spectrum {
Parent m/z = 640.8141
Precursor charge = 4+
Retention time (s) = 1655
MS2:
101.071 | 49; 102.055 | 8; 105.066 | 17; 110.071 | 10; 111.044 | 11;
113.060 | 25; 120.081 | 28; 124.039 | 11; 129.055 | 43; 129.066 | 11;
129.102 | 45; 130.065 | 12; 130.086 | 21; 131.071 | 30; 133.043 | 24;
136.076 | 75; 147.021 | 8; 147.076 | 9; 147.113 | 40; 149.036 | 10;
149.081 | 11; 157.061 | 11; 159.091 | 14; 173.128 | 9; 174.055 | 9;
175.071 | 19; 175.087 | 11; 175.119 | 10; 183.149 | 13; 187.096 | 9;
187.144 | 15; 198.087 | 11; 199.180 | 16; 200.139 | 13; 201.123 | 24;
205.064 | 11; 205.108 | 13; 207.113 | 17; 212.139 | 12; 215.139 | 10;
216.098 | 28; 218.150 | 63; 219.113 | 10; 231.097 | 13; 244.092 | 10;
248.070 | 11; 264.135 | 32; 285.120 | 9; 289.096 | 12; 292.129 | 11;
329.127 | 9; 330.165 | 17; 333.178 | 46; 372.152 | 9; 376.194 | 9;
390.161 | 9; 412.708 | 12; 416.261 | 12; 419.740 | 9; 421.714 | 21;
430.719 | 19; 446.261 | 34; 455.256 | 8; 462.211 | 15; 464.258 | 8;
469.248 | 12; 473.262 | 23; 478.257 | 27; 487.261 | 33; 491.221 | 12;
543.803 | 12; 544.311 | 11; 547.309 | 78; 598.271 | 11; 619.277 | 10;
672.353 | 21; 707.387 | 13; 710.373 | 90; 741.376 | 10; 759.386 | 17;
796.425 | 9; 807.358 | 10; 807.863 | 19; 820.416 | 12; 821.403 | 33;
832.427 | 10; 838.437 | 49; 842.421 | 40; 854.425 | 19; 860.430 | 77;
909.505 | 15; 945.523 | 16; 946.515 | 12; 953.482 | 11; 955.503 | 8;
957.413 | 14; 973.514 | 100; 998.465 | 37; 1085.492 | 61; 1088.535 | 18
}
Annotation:
147.113 y_1
218.150 y_2
333.178 y_3
446.261 y_4
547.309 y_5
710.373 y_6
838.437 y_7
998.465 y_8
1085.492 y_9
205.064 b_2
462.211 b_4
672.353 b_6
759.386 b_7
860.430 b_8
430.719 b_8++
973.514 b_9
487.261 b_9++
543.803 b_10++
129.102 y_1-H2O
130.086 y_1-NH3
200.139 y_2-H2O
201.123 y_2-NH3
820.416 y_7-H2O
821.403 y_7-NH3
491.221 y_8-NH3++
598.271 y_10-H2O++
741.376 b_7-H2O
842.421 b_8-H2O
421.714 b_8-H2O++
955.503 b_9-H2O
478.257 b_9-H2O++
945.523 a_9
147.076 SS-CO internal
157.061 SS-H2O internal
175.071 SS internal
187.144 TL-CO internal
198.087 SQ-H2O internal
215.139 TL internal
216.098 SQ internal
248.070 SC(+57.02) internal
264.135 QY-CO internal
289.096 C(+57.02)Q internal
292.129 QY internal
330.165 TLD internal
390.161 SSSQ internal
101.071 imm Q
133.043 imm C(cam)
136.076 imm Y
Proposed peptide: GM(+15.99)TRPLSTLISSSQSC(+57.02)QYTLDAK, 0.99
Protein match: Apolipoprotein B-100 (APOB, P04114); Position in protein: 230-252; Organism: Homo sapiens

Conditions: Organism of origin: Homo sapiens. The study compares the proteome of high density lipoprotein (HDL) particles from patients with chronic heart failure (NYHA class IIIb) with that from healthy controls, asking how HDL composition relates to its impaired vascular function. HDL from 5 controls and 5 patients was analysed by two-dimensional LC-MS/MS, with each sample split into 7 strong cation exchange salt-step fractions. HDL isolated from plasma, digested; peptides separated by strong cation exchange in salt steps (2–500 mM) followed by reversed-phase LC-MS/MS on a Q Exactive. Proteins were cut into peptides with trypsin. Fragmentation was carried out by HCD.